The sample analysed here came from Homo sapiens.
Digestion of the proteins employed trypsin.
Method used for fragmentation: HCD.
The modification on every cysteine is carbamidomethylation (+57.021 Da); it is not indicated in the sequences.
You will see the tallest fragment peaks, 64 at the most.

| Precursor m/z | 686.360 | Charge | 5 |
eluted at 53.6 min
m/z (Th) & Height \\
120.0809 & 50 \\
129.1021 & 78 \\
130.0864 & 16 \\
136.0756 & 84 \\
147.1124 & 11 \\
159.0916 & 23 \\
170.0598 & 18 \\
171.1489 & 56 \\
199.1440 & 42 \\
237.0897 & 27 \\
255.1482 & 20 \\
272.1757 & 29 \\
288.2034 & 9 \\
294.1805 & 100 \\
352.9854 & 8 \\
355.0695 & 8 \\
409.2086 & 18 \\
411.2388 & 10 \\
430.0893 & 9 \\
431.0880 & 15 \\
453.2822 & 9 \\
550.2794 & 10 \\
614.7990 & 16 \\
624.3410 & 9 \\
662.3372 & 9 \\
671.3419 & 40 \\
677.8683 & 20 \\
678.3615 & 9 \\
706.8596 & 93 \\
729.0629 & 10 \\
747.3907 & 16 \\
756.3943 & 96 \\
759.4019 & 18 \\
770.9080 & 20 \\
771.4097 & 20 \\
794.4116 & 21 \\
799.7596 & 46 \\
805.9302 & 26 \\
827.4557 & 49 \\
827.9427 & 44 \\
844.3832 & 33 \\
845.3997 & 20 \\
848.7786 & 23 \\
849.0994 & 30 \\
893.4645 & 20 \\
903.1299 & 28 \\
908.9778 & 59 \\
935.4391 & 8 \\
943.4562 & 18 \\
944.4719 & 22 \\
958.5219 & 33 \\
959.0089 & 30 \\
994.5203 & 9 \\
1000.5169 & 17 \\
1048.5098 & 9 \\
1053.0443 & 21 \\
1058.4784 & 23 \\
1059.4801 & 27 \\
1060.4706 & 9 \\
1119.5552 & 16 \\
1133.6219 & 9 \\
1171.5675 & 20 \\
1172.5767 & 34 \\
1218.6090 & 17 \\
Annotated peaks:
- y(1)+ +K, 147.1124
- y(2)+ +F, 294.1805
- y(3)+ +D, 409.2086
- y(8)++, 550.2794
- y(9)++ +E, 614.7990
- y(10)++ +I, 671.3419
- y(11)++ +A, 706.8596
- y(12)++ +V, 756.3943
- y(13)++ +V, 805.9302
- y(18)+++, 729.0629
- y(20)+++ +PD, 799.7596
- y(21)+++ +F, 848.7786
- y(26)+++, 1000.5169
- b(14)++, 770.9080
- b(15)++ +L, 827.4557
- b(16)++ +Y, 908.9778
- b(17)++ +V, 958.5219
- y(1)-H2O+, 129.1021
- y(1)-NH3+, 130.0864
- y(10)-H2O++, 662.3372
- y(12)-H2O++, 747.3907
- b(3)-NH3+, 411.2388
- a(2)+, 272.1757
- VV-CO internal, 171.1489
- VV internal, 199.1440
- PDRAAL internal, 624.3410
- imm F, 120.0809
- imm Y, 136.0756
- imm W, 159.0916
- b(14)++ iso1, 771.4097
Potential peptides: {"WLKPGGLMFPDRAALYVVAIEDRQYKDFK isolated at M+1": 0.90}
Mods: none; Share of listed intensity explained: 63%; Species: Homo sapiens; Observed mass: 3426.764 Da (M+1 peak); Order not fixed by the main ion series: W1-K3, P4-M8, P10-D11, R12-A14, D22-K26